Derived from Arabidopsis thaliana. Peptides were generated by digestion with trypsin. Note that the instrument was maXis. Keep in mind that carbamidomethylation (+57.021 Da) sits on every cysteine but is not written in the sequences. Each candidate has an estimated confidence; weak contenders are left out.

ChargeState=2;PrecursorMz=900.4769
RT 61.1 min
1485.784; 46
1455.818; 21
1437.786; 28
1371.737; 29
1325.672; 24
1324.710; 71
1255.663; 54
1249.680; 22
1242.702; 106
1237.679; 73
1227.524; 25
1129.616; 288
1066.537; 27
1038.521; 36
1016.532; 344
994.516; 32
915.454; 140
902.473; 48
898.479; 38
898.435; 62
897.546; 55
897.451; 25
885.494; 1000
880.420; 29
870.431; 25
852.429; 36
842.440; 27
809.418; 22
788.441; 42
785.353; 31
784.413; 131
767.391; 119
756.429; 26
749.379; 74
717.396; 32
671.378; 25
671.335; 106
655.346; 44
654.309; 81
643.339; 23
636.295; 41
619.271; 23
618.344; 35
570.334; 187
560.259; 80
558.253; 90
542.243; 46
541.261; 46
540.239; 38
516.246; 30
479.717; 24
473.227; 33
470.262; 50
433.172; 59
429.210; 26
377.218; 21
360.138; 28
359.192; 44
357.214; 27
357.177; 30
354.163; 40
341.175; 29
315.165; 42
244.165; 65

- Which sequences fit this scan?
  - SNINEILMPAFPGQLR	confident, 99%

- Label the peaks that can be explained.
  570.334 = y5 | 717.396 = y6 | 788.441 = y7 | 885.494 = y8 | 1016.532 = y9 | 1129.616 = y10 | 1242.702 = y11 | 1371.737 = y12 | 1485.784 = y13 | 315.165 = b3 | 429.210 = b4 | 558.253 = b5 | 671.335 = b6 | 784.413 = b7 | 915.454 = b8 | 540.239 = b5-H2O | 654.309 = b6-NH3 | 767.391 = b7-NH3 | 897.451 = b8-H2O | 898.435 = b8-NH3 | 643.339 = a6 | 357.177 = int. INE | 470.262 = int. INEI

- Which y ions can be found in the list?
  y5, y6, y7, y8, y9, y10, y11, y12 and y13.

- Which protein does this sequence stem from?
  UDP-glucose:glycoprotein glucosyltransferase (UGGT, Q0WL80), residues 476 to 491 (other genes whose proteins hold it: 5).